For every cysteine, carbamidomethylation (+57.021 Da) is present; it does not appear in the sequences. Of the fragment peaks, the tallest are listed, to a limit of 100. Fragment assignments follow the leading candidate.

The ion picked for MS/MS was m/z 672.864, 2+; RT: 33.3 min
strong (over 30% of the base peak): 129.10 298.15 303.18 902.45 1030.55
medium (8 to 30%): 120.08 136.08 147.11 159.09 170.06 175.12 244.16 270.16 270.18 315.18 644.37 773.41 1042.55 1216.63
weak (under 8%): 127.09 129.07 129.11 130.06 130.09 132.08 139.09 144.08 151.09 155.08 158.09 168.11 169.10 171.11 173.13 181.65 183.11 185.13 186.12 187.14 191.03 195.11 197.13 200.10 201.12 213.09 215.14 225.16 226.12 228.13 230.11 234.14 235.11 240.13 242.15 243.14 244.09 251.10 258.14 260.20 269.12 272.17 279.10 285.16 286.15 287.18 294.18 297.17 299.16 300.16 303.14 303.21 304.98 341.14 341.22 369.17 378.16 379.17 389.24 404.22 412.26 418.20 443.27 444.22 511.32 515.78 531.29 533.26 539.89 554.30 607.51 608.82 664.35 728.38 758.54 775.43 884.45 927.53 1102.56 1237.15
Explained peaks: 303.18 -> y2 | 1030.55 -> y8 | 902.45 -> y7 | 298.15 -> b2-NH3 | 159.09 -> imm. W | 175.12 -> y1 | 1216.63 -> y9 | 773.41 -> y6 | 315.18 -> b2 | 1042.55 -> b8 | 644.37 -> y5 | 531.29 -> y4 | 515.78 -> y8^2 | 286.15 -> y2-NH3 | 158.09 -> y1-NH3 | 418.20 -> y3 | 443.27 -> b3 | 608.82 -> y9^2 | 129.11 -> imm. R | 287.18 -> a2 | 240.13 -> internal KE-H2O | 664.35 -> parent-NH3^2 | 444.22 -> internal WKE | 884.45 -> y7-H2O | 554.30 -> b4-H2O | 258.14 -> internal KE | 244.09 -> internal DQ | 285.16 -> y2-H2O | 297.17 -> b2-H2O | 927.53 -> b7
Sequence: KWKEELLDQR
Estimated confidence: 99%
Next best: none in contention
Modified residues: none | Calculated monoisotopic mass: 1343.7197 Da | Explained intensity: 58% | Bond coverage: 9 of 9 | Species: Mus musculus | Neutral mass: 1343.713 Da

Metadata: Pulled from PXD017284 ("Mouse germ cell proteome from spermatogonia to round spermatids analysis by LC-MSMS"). The origin of the sample is Mus musculus. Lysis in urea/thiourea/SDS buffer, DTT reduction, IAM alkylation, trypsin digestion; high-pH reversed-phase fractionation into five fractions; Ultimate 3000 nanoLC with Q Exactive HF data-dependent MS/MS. Cleavage enzyme: trypsin. Instrument: Q Exactive HF, HCD.